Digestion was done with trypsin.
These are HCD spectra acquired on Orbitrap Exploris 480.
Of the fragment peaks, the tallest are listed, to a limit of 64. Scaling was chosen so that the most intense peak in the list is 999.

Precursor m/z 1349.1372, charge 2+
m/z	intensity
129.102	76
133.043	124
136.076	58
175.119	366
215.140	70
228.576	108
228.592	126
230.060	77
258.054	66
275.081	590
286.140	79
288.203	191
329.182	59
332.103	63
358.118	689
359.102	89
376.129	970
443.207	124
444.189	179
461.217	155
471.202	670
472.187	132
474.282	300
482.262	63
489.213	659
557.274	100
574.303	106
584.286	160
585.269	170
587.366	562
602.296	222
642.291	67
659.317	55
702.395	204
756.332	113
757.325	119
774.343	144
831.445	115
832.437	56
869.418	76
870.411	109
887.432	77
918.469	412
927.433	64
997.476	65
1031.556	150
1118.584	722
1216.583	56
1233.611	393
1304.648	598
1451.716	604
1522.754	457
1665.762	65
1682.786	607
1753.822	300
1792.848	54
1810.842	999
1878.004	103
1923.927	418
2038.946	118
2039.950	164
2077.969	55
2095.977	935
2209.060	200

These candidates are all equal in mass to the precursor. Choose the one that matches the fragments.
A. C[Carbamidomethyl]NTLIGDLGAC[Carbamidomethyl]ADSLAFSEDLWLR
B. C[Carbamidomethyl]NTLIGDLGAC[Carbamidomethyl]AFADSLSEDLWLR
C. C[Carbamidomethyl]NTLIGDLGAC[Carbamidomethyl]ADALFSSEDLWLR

C[Carbamidomethyl]NTLIGDLGAC[Carbamidomethyl]AFADSLSEDLWLR, option B. Count of matched b and y ions: 23 for A, 26 for B and 23 for C.

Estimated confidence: very strong, 99%
Interpreted peaks:
* 133.043 = a1
* 175.119 = y1
* 215.140 = internal TL
* 258.054 = b2-NH3
* 275.081 = b2
* 286.140 = internal IGD
* 288.203 = y2
* 329.182 = internal NTL
* 358.118 = b3-H2O
* 359.102 = b3-NH3
* 376.129 = b3
* 461.217 = a4
* 471.202 = b4-H2O
* 472.187 = b4-NH3
* 474.282 = y3
* 489.213 = b4
* 574.303 = a5
* 584.286 = b5-H2O
* 585.269 = b5-NH3
* 587.366 = y4
* 602.296 = b5
* 642.291 = b6-NH3
* 659.317 = b6
* 702.395 = y5
* 756.332 = b7-H2O
* 757.325 = b7-NH3
* 774.343 = b7
* 869.418 = b8-H2O
* 887.432 = b8
* 918.469 = y7
* 927.433 = b9-NH3
* 997.476 = b10-H2O
* 1031.556 = y8
* 1118.584 = y9
* 1216.583 = y10-NH3
* 1233.611 = y10
* 1304.648 = y11
* 1451.716 = y12
* 1522.754 = y13
* 1665.762 = y14-NH3
* 1682.786 = y14
* 1753.822 = y15
* 1792.848 = y16-H2O
* 1810.842 = y16
* 1923.927 = y17
* 2038.946 = y18
* 2039.950 = y18 13C
* 2077.969 = y19-H2O
* 2095.977 = y19
* 2209.060 = y20